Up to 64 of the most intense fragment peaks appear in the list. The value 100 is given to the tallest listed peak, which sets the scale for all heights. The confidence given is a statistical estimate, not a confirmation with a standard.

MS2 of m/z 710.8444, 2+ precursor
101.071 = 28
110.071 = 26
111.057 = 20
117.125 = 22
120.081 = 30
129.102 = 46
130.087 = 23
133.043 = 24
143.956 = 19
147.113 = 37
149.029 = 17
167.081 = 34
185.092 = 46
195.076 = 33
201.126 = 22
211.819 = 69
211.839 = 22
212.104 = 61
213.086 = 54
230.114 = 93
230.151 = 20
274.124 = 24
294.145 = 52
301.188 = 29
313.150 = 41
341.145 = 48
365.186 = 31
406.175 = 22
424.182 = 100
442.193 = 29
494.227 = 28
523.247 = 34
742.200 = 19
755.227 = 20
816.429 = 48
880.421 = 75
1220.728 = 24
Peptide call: (+26)-EGQTVC(cam)IIEAM(ox)K
Posterior probability: 90%
Next best: none
Mods: an acetaldehyde adduct on the N-terminus, carbamidomethylation on C6 and oxidation on M11
Cleavages seen: 8 of 11
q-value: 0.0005
Protein match: Biotin carboxyl carrier protein of acetyl-CoA carboxylase (accB, Q0K6X5)
Species: Cupriavidus necator
Measured neutral mass: 1419.674 Da
Fragment ions: 101.071 = imm. Q; 129.102 = y1-H2O; 130.087 = y1-NH3; 133.043 = imm. C(cam); 147.113 = y1; 185.092 = a2; 195.076 = b2-H2O; 212.104 = QT-H2O internal; 213.086 = b2; 230.114 = QT internal; 230.151 = y2-CH4SO; 274.124 = C(cam)I internal; 294.145 = y2; 301.188 = y3-CH4SO; 313.150 = a3; 341.145 = b3; 365.186 = y3; 424.182 = b4-H2O; 442.193 = b4; 494.227 = y4; 523.247 = b5-H2O; 816.429 = y7-CH4SO; 880.421 = y7

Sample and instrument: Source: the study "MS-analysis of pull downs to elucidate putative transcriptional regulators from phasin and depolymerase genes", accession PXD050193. Organism of origin: Cupriavidus necator H16. Sample conditions: strain: Re2058/pCB113 (derived from H16); material: promoter pull-down eluate from crude protein extract; medium: mineral salts medium with canola oil and urea; treatment: promoter DNA pull-down. Enzyme used for proteolysis: trypsin. Instrument = Q Exactive HF. Fragments with a clear isotope pattern were recalculated as singly charged ions.